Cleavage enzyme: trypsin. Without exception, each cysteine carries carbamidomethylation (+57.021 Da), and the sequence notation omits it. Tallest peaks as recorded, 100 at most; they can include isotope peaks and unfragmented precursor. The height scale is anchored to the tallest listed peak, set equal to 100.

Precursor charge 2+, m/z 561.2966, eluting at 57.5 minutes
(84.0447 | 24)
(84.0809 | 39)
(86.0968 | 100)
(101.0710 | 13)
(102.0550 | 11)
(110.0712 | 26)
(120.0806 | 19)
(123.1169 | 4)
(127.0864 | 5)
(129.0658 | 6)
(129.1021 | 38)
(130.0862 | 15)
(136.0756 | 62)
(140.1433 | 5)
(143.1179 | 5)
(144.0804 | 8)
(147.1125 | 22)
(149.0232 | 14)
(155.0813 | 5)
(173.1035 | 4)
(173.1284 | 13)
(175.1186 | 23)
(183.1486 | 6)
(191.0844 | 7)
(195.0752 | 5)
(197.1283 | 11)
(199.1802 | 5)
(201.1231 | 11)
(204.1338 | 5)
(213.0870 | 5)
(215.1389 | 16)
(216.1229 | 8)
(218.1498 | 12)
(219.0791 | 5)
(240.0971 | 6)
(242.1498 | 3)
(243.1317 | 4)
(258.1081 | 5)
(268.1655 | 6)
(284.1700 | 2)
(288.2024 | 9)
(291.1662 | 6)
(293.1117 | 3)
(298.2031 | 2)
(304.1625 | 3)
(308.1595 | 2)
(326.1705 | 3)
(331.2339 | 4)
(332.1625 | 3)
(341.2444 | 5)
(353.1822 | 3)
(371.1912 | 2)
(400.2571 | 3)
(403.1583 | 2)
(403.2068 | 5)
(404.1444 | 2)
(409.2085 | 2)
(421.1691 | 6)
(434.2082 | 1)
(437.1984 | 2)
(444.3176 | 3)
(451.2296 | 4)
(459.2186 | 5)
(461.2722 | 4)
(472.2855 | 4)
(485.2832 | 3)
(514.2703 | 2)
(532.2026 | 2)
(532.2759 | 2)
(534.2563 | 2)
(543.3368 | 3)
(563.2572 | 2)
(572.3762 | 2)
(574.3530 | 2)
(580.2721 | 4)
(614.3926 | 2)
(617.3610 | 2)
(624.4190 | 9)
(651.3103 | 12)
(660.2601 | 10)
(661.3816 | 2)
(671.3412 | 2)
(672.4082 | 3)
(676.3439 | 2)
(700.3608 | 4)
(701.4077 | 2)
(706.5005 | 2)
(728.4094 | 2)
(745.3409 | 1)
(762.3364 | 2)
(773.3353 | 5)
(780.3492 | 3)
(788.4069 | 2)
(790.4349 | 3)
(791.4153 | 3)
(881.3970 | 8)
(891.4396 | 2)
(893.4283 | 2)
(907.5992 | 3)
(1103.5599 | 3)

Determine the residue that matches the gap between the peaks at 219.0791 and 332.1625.
Peak-to-peak difference 113.0834; matches leucine or isoleucine (L/I), residue mass 113.0841.

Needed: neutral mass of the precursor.
1120.579 Da = 2 × (m/z − 1.00728).

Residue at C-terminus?
Lysine, written K.

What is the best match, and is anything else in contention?
1. M(ox)AIESIGLSGK: strong
2. QEYEQLIAK: very weak
More than one peptide fits the precursor and some of the fragments.

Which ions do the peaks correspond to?
84.0447: imm. E-H2O, 84.0809: imm. K-NH3, 86.0968: imm. L/I, 102.0550: imm. E, 129.1021: y1-H2O+, 130.0862: y1-NH3+, 147.1125: y1+, 155.0813: b2-CH4SO+, 191.0844: a2+, 204.1338: y2+, 219.0791: b2+, 268.1655: b3-CH4SO+, 291.1662: y3+, 332.1625: b3+, 461.2722: y5+, 574.3530: y6+, 661.3816: y7+, 790.4349: y8+
Another precursor seems to contribute: ELTEAEFER (2+, m/z 562.27): 175.1186: y1+, 243.1317: b2+, 304.1625: y2+, 451.2296: y3+, 580.2721: y4+, 651.3103: y5+, 780.3492: y6+, 881.3970: y7+